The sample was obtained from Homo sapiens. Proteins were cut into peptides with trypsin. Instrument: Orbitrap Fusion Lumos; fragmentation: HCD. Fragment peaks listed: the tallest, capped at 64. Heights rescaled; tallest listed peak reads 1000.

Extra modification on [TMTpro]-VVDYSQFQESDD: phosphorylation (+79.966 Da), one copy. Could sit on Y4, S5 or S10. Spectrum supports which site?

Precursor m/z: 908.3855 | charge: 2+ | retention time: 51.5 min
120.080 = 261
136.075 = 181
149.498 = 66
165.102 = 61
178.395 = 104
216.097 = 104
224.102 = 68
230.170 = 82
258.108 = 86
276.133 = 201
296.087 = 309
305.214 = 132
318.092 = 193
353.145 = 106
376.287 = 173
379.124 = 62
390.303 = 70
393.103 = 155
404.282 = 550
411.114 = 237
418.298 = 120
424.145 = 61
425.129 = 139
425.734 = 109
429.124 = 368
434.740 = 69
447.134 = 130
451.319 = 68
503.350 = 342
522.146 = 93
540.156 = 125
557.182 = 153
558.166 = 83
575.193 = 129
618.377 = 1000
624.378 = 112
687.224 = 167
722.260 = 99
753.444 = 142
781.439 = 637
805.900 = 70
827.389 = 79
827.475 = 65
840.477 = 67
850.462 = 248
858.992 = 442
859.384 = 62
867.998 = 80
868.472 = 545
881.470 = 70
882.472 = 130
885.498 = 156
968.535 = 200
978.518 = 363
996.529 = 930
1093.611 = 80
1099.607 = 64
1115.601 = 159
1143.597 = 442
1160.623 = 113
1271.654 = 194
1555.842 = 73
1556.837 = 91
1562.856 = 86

Localization to S10 is in line with b5 at 868.472, b6 at 996.529 and b7 at 1143.597; localization to S5 is not. Supporting ion data: b4 at 781.439, b5 at 868.472 and b6 at 996.529. Fit: S10, not Y4. [TMTpro]-VVDYSQFQES[Phospho]DD, with S10 as the site.

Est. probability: 99%
Peak labels:
- 120.080: immonium F
- 136.075: immonium Y
- 216.097: internal SQ
- 258.108: internal QE
- 276.133: internal QF
- 305.214: intact tag
- 318.092: y3-H3PO4
- 376.287: a1
- 404.282: b1
- 447.134: y4-H3PO4
- 503.350: b2
- 575.193: y5-H3PO4
- 618.377: b3
- 722.260: y6-H3PO4
- 753.444: a4
- 781.439: b4
- 840.477: a5
- 850.462: b5-H2O
- 868.472: b5
- 968.535: a6
- 978.518: b6-H2O
- 996.529: b6
- 1115.601: a7
- 1143.597: b7
- 1271.654: b8